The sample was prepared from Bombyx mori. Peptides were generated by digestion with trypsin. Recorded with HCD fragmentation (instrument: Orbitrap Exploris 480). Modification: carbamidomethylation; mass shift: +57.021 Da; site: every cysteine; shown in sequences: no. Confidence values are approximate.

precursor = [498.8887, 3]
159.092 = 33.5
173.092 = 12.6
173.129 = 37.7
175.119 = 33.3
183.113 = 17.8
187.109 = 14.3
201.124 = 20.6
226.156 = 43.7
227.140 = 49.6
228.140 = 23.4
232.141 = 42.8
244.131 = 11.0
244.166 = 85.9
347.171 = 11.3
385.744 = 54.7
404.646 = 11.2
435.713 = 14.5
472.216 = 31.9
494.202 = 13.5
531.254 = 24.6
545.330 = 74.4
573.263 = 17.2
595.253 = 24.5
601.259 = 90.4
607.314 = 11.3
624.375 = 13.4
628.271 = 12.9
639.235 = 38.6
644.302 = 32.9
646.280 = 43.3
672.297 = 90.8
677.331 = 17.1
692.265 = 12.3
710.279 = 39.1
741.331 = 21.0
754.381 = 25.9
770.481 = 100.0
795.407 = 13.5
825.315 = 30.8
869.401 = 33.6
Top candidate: RDAEEALDTM(ox)DGR
Estimated confidence: 99%
Cleavages seen: 9 of 12 | Protein match: Serine/arginine-rich splicing factor 2 (692842, Q2F654) | Position in protein: 66-78 | Species: Bombyx mori | Observed mass: 1493.644 Da | Order taken from the database: R1-E4
Peaks accounted for: 175.119: y1, 232.141: y2, 347.171: y3, 494.202: y4, 595.253: y5, 710.279: y6, 472.216: b4, 601.259: b5, 672.297: b6, 531.254: y5-CH4SO, 646.280: y6-CH4SO, 692.265: y6-H2O, 573.263: a5, 644.302: a6